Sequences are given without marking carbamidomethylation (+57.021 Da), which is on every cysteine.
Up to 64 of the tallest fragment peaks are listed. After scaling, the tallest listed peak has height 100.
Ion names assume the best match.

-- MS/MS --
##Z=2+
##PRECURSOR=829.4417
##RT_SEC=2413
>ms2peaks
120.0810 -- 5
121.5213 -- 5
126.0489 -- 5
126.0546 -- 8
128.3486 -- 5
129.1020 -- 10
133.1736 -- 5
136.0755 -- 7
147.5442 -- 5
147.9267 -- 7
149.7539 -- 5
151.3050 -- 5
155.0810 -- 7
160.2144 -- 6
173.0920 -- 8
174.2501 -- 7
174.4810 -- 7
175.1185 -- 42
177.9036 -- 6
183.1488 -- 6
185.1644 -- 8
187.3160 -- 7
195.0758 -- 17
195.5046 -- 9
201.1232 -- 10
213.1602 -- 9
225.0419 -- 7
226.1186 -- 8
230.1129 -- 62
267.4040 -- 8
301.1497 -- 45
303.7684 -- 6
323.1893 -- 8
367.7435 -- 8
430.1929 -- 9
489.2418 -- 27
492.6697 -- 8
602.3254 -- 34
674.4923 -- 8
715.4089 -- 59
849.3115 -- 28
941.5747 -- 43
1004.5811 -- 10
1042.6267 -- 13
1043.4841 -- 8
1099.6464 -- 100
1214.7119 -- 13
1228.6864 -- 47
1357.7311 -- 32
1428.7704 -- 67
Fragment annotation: y(1) (175.1185), b(2) (230.1129), b(3) (301.1497), b(4) (430.1929), y(5) (489.2418), y(6) (602.3254), y(7) (715.4089), y(9) (941.5747), y(10) (1042.6267), y(11) (1099.6464), y(12) (1228.6864), y(13) (1357.7311), y(14) (1428.7704)
Proposed sequence: TQAEEGTLIILAAGDR (firm, 99%)
PTMs: none
Monoisotopic mass: 1656.8683 Da
Share of listed intensity explained: 66%
Residues whose order the peaks leave open: T1-Q2, A12-D15

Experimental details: Digestion of the proteins employed trypsin. Spectra from Orbitrap Fusion.